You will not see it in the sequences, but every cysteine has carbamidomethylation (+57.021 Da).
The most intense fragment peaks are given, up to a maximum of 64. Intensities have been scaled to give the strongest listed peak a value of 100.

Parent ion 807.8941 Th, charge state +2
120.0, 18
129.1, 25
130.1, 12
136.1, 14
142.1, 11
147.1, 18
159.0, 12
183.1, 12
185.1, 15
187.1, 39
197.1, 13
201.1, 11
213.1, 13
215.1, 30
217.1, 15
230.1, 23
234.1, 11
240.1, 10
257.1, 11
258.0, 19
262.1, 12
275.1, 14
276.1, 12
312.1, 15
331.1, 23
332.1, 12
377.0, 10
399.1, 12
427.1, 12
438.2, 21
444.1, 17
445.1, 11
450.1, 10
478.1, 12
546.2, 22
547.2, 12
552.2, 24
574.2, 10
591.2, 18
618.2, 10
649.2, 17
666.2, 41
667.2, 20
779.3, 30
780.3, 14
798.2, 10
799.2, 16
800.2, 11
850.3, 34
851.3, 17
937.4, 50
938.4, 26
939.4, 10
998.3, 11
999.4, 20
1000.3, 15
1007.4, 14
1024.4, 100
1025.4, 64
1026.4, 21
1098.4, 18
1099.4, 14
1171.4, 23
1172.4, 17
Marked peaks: y1 = 147.1, y2 = 275.1, y3 = 438.2, y4 = 552.2, y5 = 666.2, y6 = 779.3, y7 = 850.3, y8 = 937.4, y9 = 1024.4, y10 = 1171.4, b2 = 215.1, b4 = 444.1, b5 = 591.2, y2-H2O = 257.1, y2-NH3 = 258.0, b2-H2O = 197.1, b3-H2O = 312.1, b4-NH3 = 427.1, b5-NH3 = 574.2, a2 = 187.1, imm F = 120.0, imm Y = 136.1, y5 M+1 = 667.2, y6 M+1 = 780.3, y7 M+1 = 851.3, y8 M+1 = 938.4, y9 M+1 = 1025.4, y10 M+1 = 1172.4
Top candidate: LTDNFSSALNNYQK
Probability: 99%
Alternative assignments: none
Mods: none | Chemical formula: C70H107N19O25 | Precursor error: +3.2 ppm | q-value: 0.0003 | Source protein: t-SNARE coiled-coil homology domain-containing protein (A0A913XEF1) | Location: 99-112 | Protein's organism: Exaiptasia diaphana

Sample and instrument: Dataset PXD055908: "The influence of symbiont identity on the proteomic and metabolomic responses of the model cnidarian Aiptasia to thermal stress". The sample was prepared from Exaiptasia diaphana. Conditions of this sample: material: host tissue fraction (symbionts removed). The protease here was trypsin. Fragmentation: HCD; instrument: Orbitrap Fusion Lumos. Fragment tolerance: 0.5 m/z.